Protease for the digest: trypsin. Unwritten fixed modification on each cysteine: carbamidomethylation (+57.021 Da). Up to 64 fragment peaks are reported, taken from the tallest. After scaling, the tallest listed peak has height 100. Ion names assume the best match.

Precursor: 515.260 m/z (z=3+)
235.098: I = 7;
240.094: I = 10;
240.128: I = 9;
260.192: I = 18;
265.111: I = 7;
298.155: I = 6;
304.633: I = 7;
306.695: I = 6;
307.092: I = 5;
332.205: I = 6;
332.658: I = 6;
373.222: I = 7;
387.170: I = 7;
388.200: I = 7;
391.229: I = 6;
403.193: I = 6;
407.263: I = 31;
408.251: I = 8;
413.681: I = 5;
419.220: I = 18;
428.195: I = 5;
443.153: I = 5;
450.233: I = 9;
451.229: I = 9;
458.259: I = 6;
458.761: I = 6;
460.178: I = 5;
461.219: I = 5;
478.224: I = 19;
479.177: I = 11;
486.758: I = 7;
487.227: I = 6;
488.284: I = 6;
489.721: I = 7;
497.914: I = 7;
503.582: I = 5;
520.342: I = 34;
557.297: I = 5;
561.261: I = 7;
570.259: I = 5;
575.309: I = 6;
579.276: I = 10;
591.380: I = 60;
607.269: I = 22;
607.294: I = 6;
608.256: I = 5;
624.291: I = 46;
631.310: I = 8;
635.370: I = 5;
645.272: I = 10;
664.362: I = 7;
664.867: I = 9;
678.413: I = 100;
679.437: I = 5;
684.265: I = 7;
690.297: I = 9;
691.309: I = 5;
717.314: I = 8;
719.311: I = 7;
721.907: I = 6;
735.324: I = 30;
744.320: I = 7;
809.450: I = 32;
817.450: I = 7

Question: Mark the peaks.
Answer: y2 +LK = 260.192, y3 +F = 407.263, y4 +L = 520.342, y5 +A = 591.380, y6 +S = 678.413, y7 +M = 809.450, b4 = 478.224, b5 +E = 607.269, b6 +Q = 735.324, b2-H2O = 240.128, b6-H2O = 717.314, a4 = 450.233

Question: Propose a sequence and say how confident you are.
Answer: KEGYEQMSALFLK 99%

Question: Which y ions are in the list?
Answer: y2, y3, y4, y5, y6 and y7.

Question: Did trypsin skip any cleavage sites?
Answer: The number of missed sites is 1: after K1.

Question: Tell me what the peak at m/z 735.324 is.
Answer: The peak at m/z 735.324 belongs to b6, i.e. the first 6 residues (KEGYEQ), charge 1+.